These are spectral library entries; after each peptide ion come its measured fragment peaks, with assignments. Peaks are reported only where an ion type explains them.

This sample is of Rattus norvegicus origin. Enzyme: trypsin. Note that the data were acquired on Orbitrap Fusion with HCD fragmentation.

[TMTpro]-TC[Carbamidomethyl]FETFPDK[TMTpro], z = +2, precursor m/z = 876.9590
120.081 5 [imm F];
280.111 5 [int. C[Carbamidomethyl]F-CO];
305.214 26 [whole tag];
308.106 5 [int. C[Carbamidomethyl]F];
378.266 9 [a1];
406.262 34 [b1];
437.148 5 [int. C[Carbamidomethyl]FE];
451.319 93 [y1];
538.297 9 [a2];
566.292 22 [b2];
566.347 8 [y2];
663.399 100 [y3];
685.366 15 [a3];
713.361 17 [b3];
810.467 18 [y4];
814.408 10 [a4];
842.403 47 [b4];
911.515 10 [y5];
915.457 7 [a5];
925.440 25 [b5-H2O];
943.451 35 [b5];
1062.524 17 [a6];
1072.508 15 [b6-H2O];
1090.519 15 [b6];
1302.596 8 [b8]
Posterior probability: 0.99